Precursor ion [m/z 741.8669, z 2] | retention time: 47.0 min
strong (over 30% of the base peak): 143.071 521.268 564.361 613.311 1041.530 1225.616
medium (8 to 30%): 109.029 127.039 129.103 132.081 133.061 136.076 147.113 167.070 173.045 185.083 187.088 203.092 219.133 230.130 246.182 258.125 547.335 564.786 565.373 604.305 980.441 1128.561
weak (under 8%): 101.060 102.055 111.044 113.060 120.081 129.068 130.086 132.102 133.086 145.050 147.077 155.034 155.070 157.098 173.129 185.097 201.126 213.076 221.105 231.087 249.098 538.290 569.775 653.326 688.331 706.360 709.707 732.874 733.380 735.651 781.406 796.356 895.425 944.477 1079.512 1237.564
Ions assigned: 102.055 is imm E; 129.103 is y1-H2O+; 130.086 is y1-NH3+; 136.076 is imm Y; 147.113 is y1+; 230.130 is a2+; 246.182 is y2+; 258.125 is b2+; 521.268 is y8++; 538.290 is y4+; 564.786 is y9++; 604.305 is y10-H2O++; 613.311 is y10++; 688.331 is int PSPYKD; 781.406 is y6+; 796.356 is int PYKDYE; 944.477 is y7+; 1041.530 is y8+; 1128.561 is y9+; 1225.616 is y10+; 1237.564 is b10+
Call: AWPSPYKDYEVK, probability 99%
Mass error: +0.1 ppm
Intensity explained: 49%
Bonds covered: 8 of 11
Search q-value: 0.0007
From protein: Retinoic acid-induced protein 3 (GPRC5A, Q8NFJ5)
Protein positions: 342-353
Order not fixed by the main ion series: A1-W2, K7-D8, Y9-E10

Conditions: The sample was obtained from Homo sapiens. Experimental condition: genotype: wild type. These peptides were analyzed without prior protease digestion. Which instrument? Orbitrap Exploris 480.